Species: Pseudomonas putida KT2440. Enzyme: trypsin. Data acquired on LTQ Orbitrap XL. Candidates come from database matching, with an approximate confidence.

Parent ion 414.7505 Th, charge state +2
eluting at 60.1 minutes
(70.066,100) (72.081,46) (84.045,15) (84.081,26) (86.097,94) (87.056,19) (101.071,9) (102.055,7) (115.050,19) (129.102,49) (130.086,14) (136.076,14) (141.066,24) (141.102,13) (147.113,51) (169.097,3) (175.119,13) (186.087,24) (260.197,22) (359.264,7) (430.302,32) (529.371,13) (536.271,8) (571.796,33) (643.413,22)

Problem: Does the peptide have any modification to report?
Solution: No, there is none to report.

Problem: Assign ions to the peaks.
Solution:
y1 +K 147.11
y2 +L 260.20
y3 +V 359.26
y4 +A 430.30
y5 +V 529.37
y6 +N 643.41
b2 +GG 115.05
b3 +A 186.09
y1-18 129.10
y1-17 130.09
a2 87.06
V immonium 72.08
K-17 immonium 84.08
L/I immonium 86.10

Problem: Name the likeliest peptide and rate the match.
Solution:
1) GGANVAVLK [99%]

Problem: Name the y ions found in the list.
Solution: y1, y2, y3, y4, y5 and y6.

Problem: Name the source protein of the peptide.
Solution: Enoyl-[acyl-carrier-protein] reductase [NADH] (fabV, Q88E33), residues 266 to 274.

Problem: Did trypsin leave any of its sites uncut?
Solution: Count: 0.